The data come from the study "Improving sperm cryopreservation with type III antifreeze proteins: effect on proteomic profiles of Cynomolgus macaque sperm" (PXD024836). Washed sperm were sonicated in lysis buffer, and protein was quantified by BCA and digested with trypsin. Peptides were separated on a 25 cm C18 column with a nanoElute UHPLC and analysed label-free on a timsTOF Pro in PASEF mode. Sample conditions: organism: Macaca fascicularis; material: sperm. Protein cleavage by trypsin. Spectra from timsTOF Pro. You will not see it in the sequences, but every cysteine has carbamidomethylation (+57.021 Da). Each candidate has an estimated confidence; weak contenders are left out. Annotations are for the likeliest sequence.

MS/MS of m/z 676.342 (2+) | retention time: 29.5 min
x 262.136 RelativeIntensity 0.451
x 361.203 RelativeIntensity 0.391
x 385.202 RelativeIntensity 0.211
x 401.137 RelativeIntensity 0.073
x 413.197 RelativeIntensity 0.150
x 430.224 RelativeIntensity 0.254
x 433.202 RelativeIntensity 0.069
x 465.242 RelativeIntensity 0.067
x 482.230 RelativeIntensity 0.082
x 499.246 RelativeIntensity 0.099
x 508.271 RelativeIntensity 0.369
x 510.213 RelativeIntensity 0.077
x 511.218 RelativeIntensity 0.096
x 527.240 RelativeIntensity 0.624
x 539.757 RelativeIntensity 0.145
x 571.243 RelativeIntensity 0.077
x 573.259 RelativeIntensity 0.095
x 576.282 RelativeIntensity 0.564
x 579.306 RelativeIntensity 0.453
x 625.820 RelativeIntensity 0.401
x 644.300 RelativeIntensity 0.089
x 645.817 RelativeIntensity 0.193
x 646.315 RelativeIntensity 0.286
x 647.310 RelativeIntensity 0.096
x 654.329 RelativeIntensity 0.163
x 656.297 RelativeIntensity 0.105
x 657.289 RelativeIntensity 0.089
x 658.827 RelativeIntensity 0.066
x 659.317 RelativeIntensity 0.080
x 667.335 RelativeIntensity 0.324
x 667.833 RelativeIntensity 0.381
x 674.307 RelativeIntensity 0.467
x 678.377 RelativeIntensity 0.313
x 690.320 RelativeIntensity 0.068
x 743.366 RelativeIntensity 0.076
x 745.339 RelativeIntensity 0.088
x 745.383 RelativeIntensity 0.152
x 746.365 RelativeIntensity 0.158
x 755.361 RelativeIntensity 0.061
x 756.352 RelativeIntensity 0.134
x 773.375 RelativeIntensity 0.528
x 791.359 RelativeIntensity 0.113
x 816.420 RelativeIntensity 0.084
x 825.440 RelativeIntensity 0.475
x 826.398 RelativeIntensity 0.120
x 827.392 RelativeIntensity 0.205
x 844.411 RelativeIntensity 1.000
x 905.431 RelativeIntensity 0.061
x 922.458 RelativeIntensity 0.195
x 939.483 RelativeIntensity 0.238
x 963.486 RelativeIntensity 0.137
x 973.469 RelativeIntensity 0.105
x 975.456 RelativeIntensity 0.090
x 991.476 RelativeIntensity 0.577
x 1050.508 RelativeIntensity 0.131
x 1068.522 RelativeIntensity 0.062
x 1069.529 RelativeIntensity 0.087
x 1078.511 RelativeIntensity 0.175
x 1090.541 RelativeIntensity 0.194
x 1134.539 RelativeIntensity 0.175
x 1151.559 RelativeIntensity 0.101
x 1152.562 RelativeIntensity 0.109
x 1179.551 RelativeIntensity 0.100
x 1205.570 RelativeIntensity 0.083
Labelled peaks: y2 +DK at 262.14, y3 +V at 361.20, y4 +F at 508.27, b6 at 644.30, b7 +V at 743.37, b8 +T at 844.41, b9 +F at 991.48, b10 +V at 1090.54, b11 +D at 1205.57, b8-H2O at 826.40, b8-NH3 at 827.39, b9-H2O at 973.47, a8 at 816.42, a9 at 963.49, precursor-H2O++ at 667.34, precursor-NH3++ at 667.83
Candidate: LGMVQDVTFVDK
Confidence: fairly confident, 95%
Formula: C60H98N14O19S; Calculated mass: 1350.6853 Da; Explained intensity: 35%; Cleavages seen: 6 of 11; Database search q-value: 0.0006